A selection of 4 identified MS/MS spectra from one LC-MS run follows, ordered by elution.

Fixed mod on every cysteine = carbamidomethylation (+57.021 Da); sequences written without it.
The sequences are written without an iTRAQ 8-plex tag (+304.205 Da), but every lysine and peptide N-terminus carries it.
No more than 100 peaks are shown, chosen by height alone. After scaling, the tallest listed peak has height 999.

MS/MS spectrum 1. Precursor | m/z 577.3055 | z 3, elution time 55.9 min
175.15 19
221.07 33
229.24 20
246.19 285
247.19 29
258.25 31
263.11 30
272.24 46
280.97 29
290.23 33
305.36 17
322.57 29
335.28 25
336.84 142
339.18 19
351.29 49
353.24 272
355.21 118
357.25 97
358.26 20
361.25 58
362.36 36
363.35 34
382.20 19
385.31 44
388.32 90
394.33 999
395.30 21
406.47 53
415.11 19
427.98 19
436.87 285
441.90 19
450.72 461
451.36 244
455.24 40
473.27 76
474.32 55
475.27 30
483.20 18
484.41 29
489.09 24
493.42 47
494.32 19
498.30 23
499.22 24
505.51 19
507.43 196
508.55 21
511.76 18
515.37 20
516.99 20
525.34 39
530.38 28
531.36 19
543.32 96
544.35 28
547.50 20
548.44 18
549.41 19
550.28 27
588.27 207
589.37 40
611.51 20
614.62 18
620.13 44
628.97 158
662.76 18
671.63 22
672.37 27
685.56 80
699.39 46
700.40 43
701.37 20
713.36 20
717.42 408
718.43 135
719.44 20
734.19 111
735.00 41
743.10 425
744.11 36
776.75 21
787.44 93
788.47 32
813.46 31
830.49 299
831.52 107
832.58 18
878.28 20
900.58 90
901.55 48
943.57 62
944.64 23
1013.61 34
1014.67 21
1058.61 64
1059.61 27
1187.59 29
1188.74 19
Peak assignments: 246.19 y2, 361.25 y3, 588.27 y5, 717.42 y6, 830.49 y7, 943.57 y8, 1058.61 y9, 1187.59 y10, 543.32 b2, 272.24 b2^2, 672.37 b3, 336.84 b3^2, 787.44 b4, 394.33 b4^2, 900.58 b5, 450.72 b5^2, 1013.61 b6, 507.43 b6^2, 628.97 b8^2, 685.56 b9^2, 743.10 b10^2, 699.39 y6-H2O, 813.46 y7-NH3, 525.34 b2-H2O, 734.19 b10-H2O^2, 515.37 a2, 544.35 b2 iso1, 589.37 y5 iso1, 718.43 y6 iso1, 788.47 b4 iso1, 831.52 y7 iso1, 901.55 b5 iso1, 944.64 y8 iso1, 1014.67 b6 iso1, 1059.61 y9 iso1, 1188.74 y10 iso1
Potential peptides:
* THEDILENLDAR: 99%

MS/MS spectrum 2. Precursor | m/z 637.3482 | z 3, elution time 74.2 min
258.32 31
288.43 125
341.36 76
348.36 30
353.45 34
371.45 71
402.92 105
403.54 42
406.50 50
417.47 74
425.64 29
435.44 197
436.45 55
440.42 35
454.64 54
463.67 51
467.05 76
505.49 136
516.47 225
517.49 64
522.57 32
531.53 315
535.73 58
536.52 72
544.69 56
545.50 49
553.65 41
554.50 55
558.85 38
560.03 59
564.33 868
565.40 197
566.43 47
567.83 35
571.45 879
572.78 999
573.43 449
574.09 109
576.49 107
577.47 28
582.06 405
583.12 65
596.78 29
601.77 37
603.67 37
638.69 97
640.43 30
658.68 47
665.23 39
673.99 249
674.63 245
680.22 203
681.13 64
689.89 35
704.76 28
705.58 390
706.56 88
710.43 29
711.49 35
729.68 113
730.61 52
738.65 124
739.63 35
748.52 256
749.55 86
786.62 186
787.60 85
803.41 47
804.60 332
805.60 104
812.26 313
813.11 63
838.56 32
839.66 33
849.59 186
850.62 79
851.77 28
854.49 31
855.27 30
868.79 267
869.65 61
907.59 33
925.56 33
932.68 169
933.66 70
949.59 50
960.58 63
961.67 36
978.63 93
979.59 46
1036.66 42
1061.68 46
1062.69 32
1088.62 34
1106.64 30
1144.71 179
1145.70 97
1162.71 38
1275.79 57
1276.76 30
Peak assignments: 288.43 y2, 435.44 y3, 564.33 y4, 748.52 y6, 849.59 y7, 978.63 y8, 1106.64 y9, 406.50 b1, 505.49 b2, 576.49 b3, 705.58 b4, 804.60 b5, 402.92 b5^2, 932.68 b6, 1061.68 b7, 531.53 b7^2, 1162.71 b8, 582.06 b8^2, 1275.79 b9, 673.99 b10^2, 738.65 b11^2, 812.26 b12^2, 868.79 b13^2, 786.62 b5-H2O, 1144.71 b8-H2O, 729.68 b11-H2O^2, 436.45 y3 iso1, 565.40 y4 iso1, 577.47 b3 iso1, 706.56 b4 iso1, 749.55 y6 iso1, 787.60 b5-H2O iso1, 805.60 b5 iso1, 850.62 y7 iso1, 933.66 b6 iso1, 979.59 y8 iso1, 1062.69 b7 iso1, 1145.70 b8-H2O iso1, 1276.76 b9 iso1
Potential peptides:
* TVAEVQETLAEM[Oxidation]IR: 90%

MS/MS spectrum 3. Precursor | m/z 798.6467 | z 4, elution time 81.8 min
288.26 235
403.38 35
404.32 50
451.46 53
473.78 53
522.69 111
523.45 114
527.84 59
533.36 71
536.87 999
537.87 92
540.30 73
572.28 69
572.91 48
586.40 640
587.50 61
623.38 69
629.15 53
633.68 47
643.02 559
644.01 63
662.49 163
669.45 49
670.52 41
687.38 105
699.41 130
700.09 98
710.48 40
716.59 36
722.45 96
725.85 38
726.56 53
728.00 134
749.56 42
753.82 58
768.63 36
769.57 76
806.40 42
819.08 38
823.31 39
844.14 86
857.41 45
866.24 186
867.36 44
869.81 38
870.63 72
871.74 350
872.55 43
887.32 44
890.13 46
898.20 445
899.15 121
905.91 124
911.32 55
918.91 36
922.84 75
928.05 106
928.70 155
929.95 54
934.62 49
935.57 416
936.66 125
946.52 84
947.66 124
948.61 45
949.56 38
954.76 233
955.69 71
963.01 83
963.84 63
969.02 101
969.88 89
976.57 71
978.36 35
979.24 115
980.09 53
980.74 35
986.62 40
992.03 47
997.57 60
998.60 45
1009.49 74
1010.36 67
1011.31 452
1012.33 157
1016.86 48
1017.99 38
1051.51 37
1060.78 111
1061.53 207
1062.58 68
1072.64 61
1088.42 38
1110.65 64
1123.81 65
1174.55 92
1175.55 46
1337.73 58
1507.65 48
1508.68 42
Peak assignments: 288.26 y2, 403.38 y3, 540.30 y4, 687.38 y5, 946.52 y7, 1061.53 y8, 1174.55 y9, 1337.73 y10, 819.08 y13^2, 898.20 y15^2, 954.76 y16^2, 1011.31 y17^2, 1060.78 y18^2, 404.32 b1, 533.36 b2, 662.49 b3, 749.56 b4, 806.40 b5, 935.57 b6, 1072.64 b7, 536.87 b7^2, 586.40 b8^2, 643.02 b9^2, 699.41 b10^2, 728.00 b11^2, 871.74 b14^2, 928.05 b15^2, 1123.81 b18^2, 969.02 b23^3, 523.45 y4-NH3, 936.66 b6 iso1, 1062.58 y8 iso1, 1175.55 y9 iso1
Potential peptides:
* VEESGEHVILGTGELYLDCVM[Oxidation]HDLR: 99%

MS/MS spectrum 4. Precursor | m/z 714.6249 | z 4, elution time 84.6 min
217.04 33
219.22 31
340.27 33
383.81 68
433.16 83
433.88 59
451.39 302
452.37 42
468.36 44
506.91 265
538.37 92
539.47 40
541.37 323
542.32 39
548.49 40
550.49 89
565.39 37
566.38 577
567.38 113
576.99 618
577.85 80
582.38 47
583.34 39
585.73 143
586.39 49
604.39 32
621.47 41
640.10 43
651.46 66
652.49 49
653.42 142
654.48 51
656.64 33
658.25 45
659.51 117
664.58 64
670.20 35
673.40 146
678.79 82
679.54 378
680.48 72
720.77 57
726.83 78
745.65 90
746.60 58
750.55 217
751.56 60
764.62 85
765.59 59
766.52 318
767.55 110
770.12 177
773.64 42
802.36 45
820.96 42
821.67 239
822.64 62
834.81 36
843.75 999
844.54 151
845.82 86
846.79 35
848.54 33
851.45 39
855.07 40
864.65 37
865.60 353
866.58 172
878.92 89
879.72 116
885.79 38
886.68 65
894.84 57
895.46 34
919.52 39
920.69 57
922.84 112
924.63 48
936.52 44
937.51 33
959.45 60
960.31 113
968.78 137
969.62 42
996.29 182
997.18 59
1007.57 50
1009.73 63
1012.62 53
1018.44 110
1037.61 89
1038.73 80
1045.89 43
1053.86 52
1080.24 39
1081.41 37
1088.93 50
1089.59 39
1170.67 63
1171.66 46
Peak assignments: 451.39 y1, 566.38 y2, 679.54 y3, 750.55 y4, 821.67 y5, 920.69 y6, 770.12 y12^2, 843.75 y13^2, 878.92 y14^2, 922.84 y15^2, 996.29 y16^2, 468.36 b1, 582.38 b2, 653.42 b3, 766.52 b4, 865.60 b5, 1012.62 b6, 506.91 b6^2, 550.49 b7^2, 1170.67 b8, 659.51 b9^2, 968.78 b15^2, 1018.44 b16^2, 565.39 b2-NH3, 848.54 b5-NH3, 764.62 b11-H2O^2, 452.37 y1 iso1, 567.38 y2 iso1, 654.48 b3 iso1, 680.48 y3 iso1, 751.56 y4 iso1, 767.55 b4 iso1, 822.64 y5 iso1, 1171.66 b8 iso1
Potential peptides:
* YNALVM[Oxidation]SAFNNDAGFVAALDK: 99%

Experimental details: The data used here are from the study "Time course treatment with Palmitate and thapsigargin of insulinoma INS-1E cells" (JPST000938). This sample is of Rattus rattus origin. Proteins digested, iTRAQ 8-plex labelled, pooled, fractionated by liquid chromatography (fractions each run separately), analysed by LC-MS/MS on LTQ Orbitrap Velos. Recorded for this sample: material: INS-1E insulinoma cells; strain: INS-1E. The digesting enzyme was trypsin. The instrument in this experiment was LTQ Orbitrap Velos; ions were fragmented by CID. Expect fragment mass errors of up to 0.5 m/z.